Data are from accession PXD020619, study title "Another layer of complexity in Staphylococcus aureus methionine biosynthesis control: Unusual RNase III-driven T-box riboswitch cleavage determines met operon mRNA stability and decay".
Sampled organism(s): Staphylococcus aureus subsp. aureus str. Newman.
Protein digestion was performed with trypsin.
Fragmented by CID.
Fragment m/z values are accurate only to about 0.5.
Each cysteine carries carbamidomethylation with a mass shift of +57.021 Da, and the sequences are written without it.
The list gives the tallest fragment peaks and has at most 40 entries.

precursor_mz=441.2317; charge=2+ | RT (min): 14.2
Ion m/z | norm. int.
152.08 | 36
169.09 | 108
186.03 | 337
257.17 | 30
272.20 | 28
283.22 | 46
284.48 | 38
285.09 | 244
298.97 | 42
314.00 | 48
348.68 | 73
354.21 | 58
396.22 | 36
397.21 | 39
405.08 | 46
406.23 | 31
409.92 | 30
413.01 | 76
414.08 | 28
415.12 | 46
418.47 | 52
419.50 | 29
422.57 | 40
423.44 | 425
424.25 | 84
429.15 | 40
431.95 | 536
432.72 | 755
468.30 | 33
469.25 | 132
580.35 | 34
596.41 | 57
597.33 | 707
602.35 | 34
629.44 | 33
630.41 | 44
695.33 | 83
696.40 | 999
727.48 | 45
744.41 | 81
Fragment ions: 283.22 = y3, 354.21 = y4, 469.25 = y5, 597.33 = y6, 696.40 = y7, 348.68 = y7^2, 186.03 = b2, 285.09 = b3, 727.48 = b8, 580.35 = y6-17, 169.09 = b2-17, 396.22 = b4-17, 257.17 = a3, 432.72 = precursor-18^2
Sequences that fit:
* GQVQDAGAK[+8.0142]	almost certain
Mods: a heavy SILAC label on K9
Molecular formula: C29[13C]6H60N10[15N]2O14
Calculated mass: 880.4494 Da
Precursor error: -0.6 ppm
Intensity explained: 64%
Protein match: Iron-sulfur cluster assembly SufBD family protein SAV0846 (SAV0846, Q99VF9)
Residues: 322-330
Observed mass: 880.449 Da